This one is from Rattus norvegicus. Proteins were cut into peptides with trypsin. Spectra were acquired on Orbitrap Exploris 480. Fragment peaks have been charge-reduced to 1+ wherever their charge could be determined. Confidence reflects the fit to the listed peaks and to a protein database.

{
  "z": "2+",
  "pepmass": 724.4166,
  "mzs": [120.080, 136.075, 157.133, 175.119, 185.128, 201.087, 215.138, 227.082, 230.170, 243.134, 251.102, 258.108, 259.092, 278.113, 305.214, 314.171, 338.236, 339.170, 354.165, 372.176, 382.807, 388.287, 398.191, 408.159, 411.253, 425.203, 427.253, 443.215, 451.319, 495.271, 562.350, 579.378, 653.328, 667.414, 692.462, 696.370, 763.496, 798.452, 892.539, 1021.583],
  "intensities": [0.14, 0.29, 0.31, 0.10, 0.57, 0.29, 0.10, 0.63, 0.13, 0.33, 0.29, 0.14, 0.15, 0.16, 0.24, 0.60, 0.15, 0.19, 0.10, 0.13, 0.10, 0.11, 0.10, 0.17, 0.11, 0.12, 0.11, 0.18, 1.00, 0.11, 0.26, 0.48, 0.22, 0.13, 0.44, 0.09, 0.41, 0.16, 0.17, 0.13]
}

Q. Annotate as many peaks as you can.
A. 451.319 (y1), 579.378 (y2), 692.462 (y3), 763.496 (y4), 892.539 (y5), 1021.583 (y6), 185.128 (b2), 314.171 (b3), 427.253 (b4), 562.350 (y2-NH3), 157.133 (a2), 201.087 (internal AE), 215.138 (internal EL-CO), 243.134 (internal EL), 259.092 (internal EE), 354.165 (internal ELE-H2O), 372.176 (internal ELE), 443.215 (internal AELE), 305.214 (cleaved tag)

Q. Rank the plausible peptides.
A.
* LAELEEALQK[TMTpro] (99%)

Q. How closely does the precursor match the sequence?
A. m/z calculated: 724.4200. Resulting error: -4.7 ppm.